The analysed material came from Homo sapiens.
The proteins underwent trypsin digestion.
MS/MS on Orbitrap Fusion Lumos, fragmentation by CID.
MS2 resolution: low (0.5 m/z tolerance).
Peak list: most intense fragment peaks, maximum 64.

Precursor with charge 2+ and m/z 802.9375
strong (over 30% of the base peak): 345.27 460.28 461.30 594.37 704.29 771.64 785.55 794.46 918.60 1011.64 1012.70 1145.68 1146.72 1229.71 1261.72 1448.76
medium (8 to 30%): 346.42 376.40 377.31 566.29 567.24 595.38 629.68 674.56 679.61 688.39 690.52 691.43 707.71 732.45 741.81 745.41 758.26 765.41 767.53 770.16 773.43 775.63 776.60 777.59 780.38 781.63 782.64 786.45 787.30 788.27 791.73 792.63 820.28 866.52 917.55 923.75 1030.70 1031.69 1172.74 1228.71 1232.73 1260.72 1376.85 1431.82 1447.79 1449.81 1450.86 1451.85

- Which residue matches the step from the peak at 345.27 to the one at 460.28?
  The step is 115.01; aspartate (D) has residue mass 115.03 and matches it.

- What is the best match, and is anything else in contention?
  * [+229.1629]-FGC[+57.0215]PLLLDDVAR 0.99

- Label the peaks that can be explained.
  [(345.27, "y3"), (460.28, "y4"), (688.39, "y6"), (1011.64, "y9"), (1228.71, "y11"), (377.31, "b1"), (594.37, "b3"), (691.43, "b4"), (917.55, "b6"), (1030.70, "b7"), (1145.68, "b8"), (1260.72, "b9"), (1012.70, "b7-H2O"), (566.29, "a3"), (1232.73, "a9"), (595.38, "b3+i")]

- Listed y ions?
  y3, y4, y6, y9 and y11.